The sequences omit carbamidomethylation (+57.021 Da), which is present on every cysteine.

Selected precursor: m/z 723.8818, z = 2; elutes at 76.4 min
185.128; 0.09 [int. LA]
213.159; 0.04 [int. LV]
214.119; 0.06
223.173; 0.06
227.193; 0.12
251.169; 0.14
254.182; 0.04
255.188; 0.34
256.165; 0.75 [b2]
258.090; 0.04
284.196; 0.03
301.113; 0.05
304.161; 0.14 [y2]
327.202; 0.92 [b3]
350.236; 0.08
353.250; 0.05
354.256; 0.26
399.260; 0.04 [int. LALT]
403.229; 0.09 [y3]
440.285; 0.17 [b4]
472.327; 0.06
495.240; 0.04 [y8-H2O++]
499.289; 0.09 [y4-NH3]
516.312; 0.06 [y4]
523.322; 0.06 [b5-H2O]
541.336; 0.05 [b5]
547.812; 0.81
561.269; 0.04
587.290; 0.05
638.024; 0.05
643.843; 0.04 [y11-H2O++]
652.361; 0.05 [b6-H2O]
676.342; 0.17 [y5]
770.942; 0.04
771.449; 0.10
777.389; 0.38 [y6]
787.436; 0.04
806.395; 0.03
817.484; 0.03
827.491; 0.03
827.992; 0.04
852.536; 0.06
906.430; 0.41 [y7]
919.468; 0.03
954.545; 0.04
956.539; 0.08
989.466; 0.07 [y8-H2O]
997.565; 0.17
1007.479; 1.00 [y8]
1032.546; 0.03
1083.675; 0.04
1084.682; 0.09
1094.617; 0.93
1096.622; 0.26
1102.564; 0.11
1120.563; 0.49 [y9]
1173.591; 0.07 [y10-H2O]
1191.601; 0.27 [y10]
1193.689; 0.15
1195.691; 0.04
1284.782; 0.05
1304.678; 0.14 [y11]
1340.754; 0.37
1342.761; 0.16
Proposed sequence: [+43.0058]-VLALTETCLVER [99%]
Mods: carbamylation on the N-terminus
Chemical formula: C61H107N17O21S
Calculated mass: 1445.7548 Da
Error: -4.0 ppm
Matched intensity: 52%
Bond coverage: 10 of 11
Organism: Homo sapiens
Observed mass: 1445.749 Da

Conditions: The material is from Homo sapiens. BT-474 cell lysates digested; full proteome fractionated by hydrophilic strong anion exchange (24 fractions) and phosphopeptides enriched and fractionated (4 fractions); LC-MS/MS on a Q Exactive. Conditions of this sample: strain: BT-474; material: cultured breast cancer cells; extract: full proteome, hydrophilic strong anion exchange fractionation; fraction: 9. The peptides result from digestion with trypsin. Fragmentation | HCD.